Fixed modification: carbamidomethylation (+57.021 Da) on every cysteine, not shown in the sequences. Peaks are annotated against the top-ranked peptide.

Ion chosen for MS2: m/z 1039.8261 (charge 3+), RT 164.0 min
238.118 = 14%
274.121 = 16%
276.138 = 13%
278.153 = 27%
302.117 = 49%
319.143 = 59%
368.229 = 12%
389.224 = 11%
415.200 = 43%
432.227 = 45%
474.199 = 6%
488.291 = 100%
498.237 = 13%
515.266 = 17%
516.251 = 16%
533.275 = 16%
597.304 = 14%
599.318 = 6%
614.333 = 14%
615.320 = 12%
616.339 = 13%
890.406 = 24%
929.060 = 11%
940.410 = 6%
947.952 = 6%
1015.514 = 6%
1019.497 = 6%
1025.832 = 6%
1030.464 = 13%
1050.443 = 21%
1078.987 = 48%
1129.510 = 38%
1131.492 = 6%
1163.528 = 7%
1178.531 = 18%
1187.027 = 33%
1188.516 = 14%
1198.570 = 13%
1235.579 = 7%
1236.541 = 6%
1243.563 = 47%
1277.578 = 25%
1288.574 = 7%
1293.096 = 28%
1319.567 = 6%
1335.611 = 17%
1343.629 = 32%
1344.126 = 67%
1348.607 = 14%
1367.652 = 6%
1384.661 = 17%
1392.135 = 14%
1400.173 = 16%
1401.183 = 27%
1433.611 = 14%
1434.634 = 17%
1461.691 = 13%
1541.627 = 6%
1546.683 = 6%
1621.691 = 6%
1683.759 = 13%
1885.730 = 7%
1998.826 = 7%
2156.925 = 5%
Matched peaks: 278.153 y2; 302.117 b2-NH3; 319.143 b2; 368.229 b3-CH4SO; 415.200 b3-NH3; 432.227 b3; 474.199 internal PGFGD; 488.291 y4; 515.266 b4-H2O; 516.251 b4-NH3; 533.275 b4; 599.318 y5-NH3; 614.333 b5-H2O; 615.320 b5-NH3; 616.339 y5; 947.952 b17-H2O^2+; 1030.464 y17^2+; 1078.987 y18^2+; 1129.510 y19^2+; 1178.531 y20-NH3^2+; 1187.027 y20^2+; 1188.516 y9-NH3; 1243.563 y21^2+; 1293.096 y22^2+; 1319.567 y10; 1343.629 y23^2+; 1344.126 y23^2+ iso1; 1400.173 y24^2+; 1433.611 y11; 1546.683 y12; 1683.759 y13; 2156.925 y18
Likeliest peptide: [+43.0058]-M[+15.9949]KLTVIDTPGFGDHINNENCWQPIMK
Match confidence: 98%
PTMs: carbamylation on the N-terminus and oxidation on M1
Calculated monoisotopic mass: 3116.4518 Da
Protein match: Septin-9 (SEPTIN9, Q9UHD8)
Location: 356-381
Taxon: Homo sapiens
Neutral mass: 3116.456 Da

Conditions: The analysed material came from Homo sapiens. Sample conditions: strain: LoVo. Cleavage enzyme: trypsin. Fragmentation by HCD.